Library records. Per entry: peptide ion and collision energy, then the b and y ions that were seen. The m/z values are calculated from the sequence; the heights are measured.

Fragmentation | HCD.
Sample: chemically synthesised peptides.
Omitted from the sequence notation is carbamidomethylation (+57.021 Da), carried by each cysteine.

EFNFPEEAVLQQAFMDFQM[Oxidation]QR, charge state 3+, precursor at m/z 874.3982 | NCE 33
pic 175.119 intensité 31 y1
pic 277.118 intensité 36 b2
pic 303.178 intensité 26 y2
pic 363.174 intensité 6 y5²⁺
pic 391.161 intensité 65 b3
pic 450.213 intensité 34 y3
pic 486.207 intensité 4 y7²⁺
pic 538.230 intensité 27 b4
pic 559.742 intensité 3 y8²⁺
pic 578.271 intensité 32 y4
pic 635.282 intensité 6 b5
pic 725.340 intensité 70 y5
pic 764.325 intensité 7 b6
pic 840.367 intensité 87 y6
pic 893.368 intensité 12 b7
pic 964.405 intensité 34 b8
pic 971.407 intensité 96 y7
pic 1042.482 intensité 4 y17²⁺
pic 1063.473 intensité 43 b9
pic 1118.476 intensité 100 y8
pic 1176.557 intensité 16 b10
pic 1189.513 intensité 67 y9
pic 1304.616 intensité 4 b11
pic 1317.571 intensité 32 y10
pic 1445.630 intensité 20 y11
pic 1558.714 intensité 13 y12
pic 1657.782 intensité 3 y13

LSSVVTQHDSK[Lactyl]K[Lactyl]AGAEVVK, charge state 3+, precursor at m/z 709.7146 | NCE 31
pic 147.113 intensité 69 y1
pic 173.128 intensité 100 y3²⁺
pic 201.123 intensité 35 b2
pic 246.181 intensité 9 y2
pic 273.168 intensité 4 y5²⁺
pic 288.155 intensité 24 b3
pic 345.250 intensité 2 y3
pic 387.224 intensité 7 b4
pic 437.256 intensité 18 y8²⁺
pic 474.292 intensité 3 y4
pic 486.292 intensité 1 b5
pic 545.329 intensité 6 y5
pic 602.351 intensité 37 y6
pic 627.820 intensité 7 b11²⁺
pic 673.388 intensité 16 y7
pic 706.873 intensité 9 y12²⁺
pic 763.396 intensité 18 b13²⁺
pic 821.426 intensité 22 y14²⁺
pic 852.457 intensité 5 b8
pic 870.960 intensité 25 y15²⁺
pic 873.504 intensité 10 y8
pic 920.494 intensité 32 y16²⁺
pic 964.010 intensité 14 y17²⁺
pic 967.484 intensité 2 b9
pic 1007.526 intensité 23 y18²⁺
pic 1054.516 intensité 5 b10
pic 1073.620 intensité 2 y9
pic 1275.679 intensité 17 y11

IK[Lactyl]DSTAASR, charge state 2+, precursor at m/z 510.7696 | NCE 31
pic 175.119 intensité 5 y1
pic 262.151 intensité 4 y2
pic 314.207 intensité 17 b2
pic 333.188 intensité 4 y3
pic 404.225 intensité 7 y4
pic 429.234 intensité 5 b3
pic 454.228 intensité 17 y8²⁺
pic 505.273 intensité 7 y5
pic 592.305 intensité 31 y6
pic 707.332 intensité 100 y7
pic 907.448 intensité 36 y8

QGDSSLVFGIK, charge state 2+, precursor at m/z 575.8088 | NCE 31
pic 147.113 intensité 100 y1
pic 186.087 intensité 5 b2
pic 260.197 intensité 2 y2
pic 301.114 intensité 8 b3
pic 317.218 intensité 27 y3
pic 425.755 intensité 5 y8²⁺
pic 464.287 intensité 45 y4
pic 563.355 intensité 20 y5
pic 676.439 intensité 23 y6
pic 687.331 intensité 3 b7
pic 763.471 intensité 18 y7
pic 850.503 intensité 11 y8
pic 965.530 intensité 9 y9
pic 1022.552 intensité 15 y10

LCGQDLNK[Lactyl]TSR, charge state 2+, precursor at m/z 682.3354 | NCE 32
pic 175.119 intensité 11 y1
pic 262.151 intensité 13 y2
pic 331.143 intensité 49 b3
pic 339.182 intensité 1 y5²⁺
pic 363.199 intensité 19 y3
pic 395.725 intensité 1 y6²⁺
pic 453.238 intensité 1 y7²⁺
pic 517.267 intensité 2 y8²⁺
pic 545.778 intensité 1 y9²⁺
pic 563.315 intensité 18 y4
pic 677.358 intensité 37 y5
pic 790.442 intensité 26 y6
pic 905.469 intensité 42 y7
pic 1001.472 intensité 1 b8
pic 1033.527 intensité 13 y8
pic 1090.549 intensité 100 y9
pic 1189.552 intensité 1 b10

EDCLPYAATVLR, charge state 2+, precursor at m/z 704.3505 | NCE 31
pic 175.119 intensité 14 y1
pic 245.077 intensité 2 b2
pic 288.203 intensité 2 y2
pic 387.271 intensité 2 y3
pic 405.107 intensité 30 b3
pic 445.758 intensité 5 y8²⁺
pic 488.319 intensité 5 y4
pic 518.192 intensité 1 b4
pic 559.356 intensité 4 y5
pic 630.393 intensité 8 y6
pic 793.457 intensité 9 y7
pic 849.345 intensité 1 b7
pic 890.509 intensité 100 y8
pic 1003.594 intensité 6 y9
pic 1163.624 intensité 3 y10

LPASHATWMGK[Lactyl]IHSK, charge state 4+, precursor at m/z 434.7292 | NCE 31
pic 147.113 intensité 64 y1
pic 211.144 intensité 18 b2
pic 234.145 intensité 15 y2
pic 253.640 intensité 12 b5²⁺
pic 282.181 intensité 1 b3
pic 289.158 intensité 2 b6²⁺
pic 342.706 intensité 8 y5²⁺
pic 418.210 intensité 14 b11³⁺
pic 432.722 intensité 3 b8²⁺
pic 436.737 intensité 26 y7²⁺
pic 456.568 intensité 3 y11³⁺
pic 484.288 intensité 20 y4
pic 498.242 intensité 100 b9²⁺
pic 506.272 intensité 3 b5
pic 509.258 intensité 19 y13³⁺
pic 541.608 intensité 14 y14³⁺
pic 615.819 intensité 3 y10²⁺
pic 683.353 intensité 3 b12²⁺
pic 684.348 intensité 4 y11²⁺
pic 684.404 intensité 12 y5
pic 727.864 intensité 4 y12²⁺
pic 741.425 intensité 76 y6
pic 763.383 intensité 3 y13²⁺
pic 872.466 intensité 29 y7
pic 1058.545 intensité 10 y8
pic 1159.593 intensité 1 y9

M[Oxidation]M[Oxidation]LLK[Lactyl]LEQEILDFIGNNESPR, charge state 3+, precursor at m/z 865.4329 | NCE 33
pic 175.119 intensité 36 y1
pic 272.172 intensité 7 y2
pic 295.078 intensité 5 b2
pic 387.180 intensité 13 y7²⁺
pic 521.246 intensité 100 b4
pic 610.799 intensité 15 b9²⁺
pic 716.332 intensité 5 y6
pic 721.362 intensité 11 b5
pic 773.354 intensité 39 y7
pic 834.446 intensité 13 b6
pic 886.438 intensité 13 y8
pic 937.468 intensité 5 y16²⁺
pic 963.489 intensité 8 b7
pic 1033.506 intensité 8 y9
pic 1091.547 intensité 7 b8
pic 1148.533 intensité 17 y10
pic 1261.617 intensité 6 y11

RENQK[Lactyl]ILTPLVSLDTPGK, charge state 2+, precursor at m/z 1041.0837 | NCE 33
pic 147.113 intensité 14 y1
pic 204.134 intensité 21 y2
pic 286.151 intensité 2 b2
pic 301.187 intensité 100 y3
pic 402.235 intensité 27 y4
pic 517.262 intensité 8 y5
pic 528.253 intensité 3 b4
pic 576.822 intensité 2 b9²⁺
pic 630.346 intensité 5 y6
pic 633.364 intensité 2 b10²⁺
pic 717.378 intensité 9 y7
pic 726.414 intensité 4 b12²⁺
pic 728.369 intensité 7 b5
pic 816.446 intensité 3 y8
pic 841.453 intensité 14 b6
pic 954.537 intensité 16 b7
pic 1026.583 intensité 8 y10
pic 1055.584 intensité 36 b8
pic 1127.631 intensité 3 y11
pic 1240.715 intensité 2 y12
pic 1265.721 intensité 11 b10
pic 1364.790 intensité 13 b11
pic 1451.822 intensité 6 b12
pic 1564.906 intensité 5 b13
pic 1679.933 intensité 34 b14
pic 1681.974 intensité 14 y15
pic 1780.980 intensité 12 b15

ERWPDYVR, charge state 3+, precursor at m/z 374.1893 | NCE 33
pic 175.119 intensité 100 y1
pic 274.187 intensité 54 y2
pic 286.151 intensité 51 b2
pic 325.169 intensité 7 y5²⁺
pic 437.251 intensité 98 y3
pic 472.230 intensité 14 b3
pic 496.259 intensité 5 y7²⁺
pic 552.278 intensité 50 y4
pic 649.330 intensité 15 y5
pic 684.310 intensité 16 b5

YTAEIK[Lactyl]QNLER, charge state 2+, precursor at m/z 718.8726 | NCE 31
pic 175.119 intensité 43 y1
pic 265.118 intensité 27 b2
pic 304.162 intensité 11 y2
pic 336.155 intensité 8 b3
pic 417.246 intensité 10 y3
pic 430.235 intensité 2 y6²⁺
pic 465.198 intensité 37 b4
pic 486.777 intensité 10 y7²⁺
pic 531.289 intensité 32 y4
pic 551.299 intensité 1 y8²⁺
pic 567.295 intensité 1 b9²⁺
pic 578.282 intensité 1 b5
pic 586.817 intensité 4 y9²⁺
pic 637.341 intensité 1 y10²⁺
pic 659.347 intensité 62 y5
pic 778.398 intensité 3 b6
pic 859.463 intensité 100 y6
pic 972.547 intensité 62 y7
pic 1101.590 intensité 33 y8
pic 1172.627 intensité 67 y9
pic 1262.626 intensité 1 b10
pic 1273.675 intensité 6 y10